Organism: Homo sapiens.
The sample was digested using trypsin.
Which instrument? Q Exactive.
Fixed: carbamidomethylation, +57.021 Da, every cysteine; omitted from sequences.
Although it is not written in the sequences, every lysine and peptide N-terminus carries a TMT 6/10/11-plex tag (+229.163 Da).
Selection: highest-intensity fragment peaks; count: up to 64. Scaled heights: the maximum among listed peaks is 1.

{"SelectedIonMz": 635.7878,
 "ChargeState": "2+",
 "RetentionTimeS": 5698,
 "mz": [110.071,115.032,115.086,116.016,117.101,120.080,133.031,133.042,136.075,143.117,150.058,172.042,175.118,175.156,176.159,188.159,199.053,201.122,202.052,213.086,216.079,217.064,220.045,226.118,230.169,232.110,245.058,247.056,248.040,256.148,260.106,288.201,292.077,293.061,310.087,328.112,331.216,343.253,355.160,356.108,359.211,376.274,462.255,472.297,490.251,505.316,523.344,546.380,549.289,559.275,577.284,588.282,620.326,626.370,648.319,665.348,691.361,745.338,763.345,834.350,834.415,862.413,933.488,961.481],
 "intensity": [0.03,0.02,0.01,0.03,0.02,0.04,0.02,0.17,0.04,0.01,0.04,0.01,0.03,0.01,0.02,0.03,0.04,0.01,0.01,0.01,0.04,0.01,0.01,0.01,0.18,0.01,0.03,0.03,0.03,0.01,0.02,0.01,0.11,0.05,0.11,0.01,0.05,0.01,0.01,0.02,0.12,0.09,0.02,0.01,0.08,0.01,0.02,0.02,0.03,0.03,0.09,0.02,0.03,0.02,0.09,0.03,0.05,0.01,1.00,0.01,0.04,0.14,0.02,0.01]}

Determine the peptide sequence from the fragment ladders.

The 2+ precursor at m/z 635.7878 corresponds to a neutral mass of 1269.561 Da.

The b series goes from the N-terminus, and its starting value is a proton (1.007):
b1 359.211: +358.204 = E with the terminal +229.16
b2 490.251: +131.040 = M
b3 577.284: +87.033 = S
b4 648.319: +71.035 = A
b5 763.345: +115.026 = D
b6 862.413: +99.068 = V
b7 961.481: +99.068 = V
(MH+ - H2O) less the final b ion: 291.08 = maybe C(+57.02) + M; order not shown

Sequence with mass gaps: EMSADVV{291.08}.

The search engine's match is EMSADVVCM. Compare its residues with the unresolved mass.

- C[Carbamidomethyl]M: calculated 291.071, observed 291.08
Peptide mass: 1269.561 Da (calculated).

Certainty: 0.99
Ions assigned: b5 = 763.345, cleaved tag = 230.169, immonium C(cam) = 133.042, b6 = 862.413, b1 = 359.211, y2 = 310.087, y2-H2O = 292.077, b4 = 648.319, b3 = 577.284, b2 = 490.251, a1 = 331.216, a6 = 834.415, y1 = 150.058, a4 = 620.326, b3-H2O = 559.275, a3 = 549.289, a2 = 462.255, internal VC = 260.106, a7 = 933.488, internal VC-CO = 232.110, b7 = 961.481, b5-H2O = 745.338